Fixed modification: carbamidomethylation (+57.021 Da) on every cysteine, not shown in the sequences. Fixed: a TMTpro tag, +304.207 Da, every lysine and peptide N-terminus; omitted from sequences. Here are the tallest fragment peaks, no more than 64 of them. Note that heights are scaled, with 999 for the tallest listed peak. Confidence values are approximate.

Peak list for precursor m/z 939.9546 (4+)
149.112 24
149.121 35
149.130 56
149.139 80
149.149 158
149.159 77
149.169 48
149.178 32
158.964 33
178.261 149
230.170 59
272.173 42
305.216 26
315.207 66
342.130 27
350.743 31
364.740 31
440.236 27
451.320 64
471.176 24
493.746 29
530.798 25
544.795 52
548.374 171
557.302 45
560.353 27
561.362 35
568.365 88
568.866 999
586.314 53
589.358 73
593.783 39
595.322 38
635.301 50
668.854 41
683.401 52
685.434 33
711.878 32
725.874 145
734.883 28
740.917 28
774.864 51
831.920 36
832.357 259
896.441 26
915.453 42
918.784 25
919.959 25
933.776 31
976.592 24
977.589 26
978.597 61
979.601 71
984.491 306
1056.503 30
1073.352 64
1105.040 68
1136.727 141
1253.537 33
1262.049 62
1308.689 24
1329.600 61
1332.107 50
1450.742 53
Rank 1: RVS[+79.9663]VCAETFNPDEEEEDNDPRVVHPK (prob. 95%)
PTMs: phosphorylation on S3; Chemical formula: C144[13C]14H249N40[15N]4O57PS; Calculated mass: 3755.7748 Da; Share of listed intensity explained: 54%; Source protein: cAMP-dependent protein kinase type II-alpha regulatory subunit (Prkar2a, P12367); Position in protein: 94-119; Species: Mus musculus; Precursor neutral mass: 3755.789 Da
Assignments: y1 (451.32) | y2 (548.37) | y3 (685.43) | y7 (1136.73) | y7++ (568.87) | y9++ (683.40) | y10++ (740.92) | y15++ (1056.50) | y16++ (1105.04) | b5++ (493.75) | b7++ (593.78) | b10++ (774.86) | b18++ (1253.54) | y7-NH3++ (560.35) | b3-H3PO4++ (315.21) | b4-H3PO4++ (364.74) | b7-H3PO4++ (544.80) | b8-H3PO4++ (595.32) | b8-H2O++ (635.30) | b9-H3PO4++ (668.85) | b10-H3PO4 (1450.74) | b10-H3PO4++ (725.87) | b12-H3PO4++ (831.92) | b13-H3PO4++ (896.44) | b19-H3PO4++ (1262.05) | precursor-H3PO4++++ (915.45) | int. PDE (342.13) | int. PDEE (471.18) | int. PRVVH (589.36) | whole tag (305.22)

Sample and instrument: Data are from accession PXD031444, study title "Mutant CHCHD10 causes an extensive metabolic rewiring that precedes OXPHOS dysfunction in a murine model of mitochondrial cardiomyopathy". The sample was sourced from Mus musculus. Recorded for this sample: material: heart. The proteins were cleaved with trypsin. The peptide ions were fragmented by HCD; the mass spectrometer was Orbitrap Fusion Lumos.